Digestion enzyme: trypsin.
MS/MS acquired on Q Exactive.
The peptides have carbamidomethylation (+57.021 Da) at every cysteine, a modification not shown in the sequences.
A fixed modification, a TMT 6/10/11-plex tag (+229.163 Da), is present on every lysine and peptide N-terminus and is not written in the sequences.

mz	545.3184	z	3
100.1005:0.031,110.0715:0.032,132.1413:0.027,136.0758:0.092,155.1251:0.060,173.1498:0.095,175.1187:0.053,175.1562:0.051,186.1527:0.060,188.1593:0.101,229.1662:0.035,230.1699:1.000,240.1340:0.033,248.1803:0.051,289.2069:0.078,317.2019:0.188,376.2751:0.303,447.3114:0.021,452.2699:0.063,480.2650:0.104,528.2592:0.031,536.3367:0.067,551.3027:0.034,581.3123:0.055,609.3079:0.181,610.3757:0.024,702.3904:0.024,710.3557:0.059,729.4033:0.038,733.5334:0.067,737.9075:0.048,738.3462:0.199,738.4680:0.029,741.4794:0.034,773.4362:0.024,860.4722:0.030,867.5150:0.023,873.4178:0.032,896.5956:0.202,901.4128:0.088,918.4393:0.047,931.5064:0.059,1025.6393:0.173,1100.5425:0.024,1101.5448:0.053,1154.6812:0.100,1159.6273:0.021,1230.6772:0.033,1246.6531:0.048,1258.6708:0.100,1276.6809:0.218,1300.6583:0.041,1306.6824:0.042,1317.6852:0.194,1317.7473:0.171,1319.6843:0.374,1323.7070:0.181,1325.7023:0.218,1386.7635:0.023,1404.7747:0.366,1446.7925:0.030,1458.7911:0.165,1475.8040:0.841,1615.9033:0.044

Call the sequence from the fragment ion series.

The precursor m/z of 545.3184 at charge 3+ translates to a neutral mass of 1632.933 Da.

The y ions, taken from the C-terminus, build up from water plus a proton (19.018):
y1 376.2751: +357.2573 = K(+229.16)
y2 733.5334: +357.2583 = K(+229.16)
y3 896.5956: +163.0622 = Y
y4 1025.6393: +129.0437 = E
y5 1154.6812: +129.0419 = E
y6 1317.7473: +163.0661 = Y
Interval from the last y ion to the full peptide (MH+): 316.19 = S with the terminal +229.16

The b ladder begins at 1.007 (a proton) and is read from the N-terminus:
b1 317.2019: +316.1946 = S with the terminal +229.16
b2 480.2650: +163.0631 = Y
b3 609.3079: +129.0429 = E
b4 738.3462: +129.0383 = E
b5 901.4128: +163.0666 = Y
b6 1258.6708: +357.2580 = K(+229.16)
Difference between MH+ less water and the last b ion: 357.26 = K(+229.16)

Peptide: SYEEYKK | calculated mass: 1632.933 Da.

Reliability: 99%
Fragment ions:
376.2751 → y1
733.5334 → y2
896.5956 → y3
1025.6393 → y4
1154.6812 → y5
1317.7473 → y6
317.2019 → b1
480.2650 → b2
609.3079 → b3
738.3462 → b4
901.4128 → b5
1258.6708 → b6
289.2069 → a1
452.2699 → a2
581.3123 → a3
710.3557 → a4
873.4178 → a5
1230.6772 → a6
136.0758 → imm(Y)
230.1699 → cleaved tag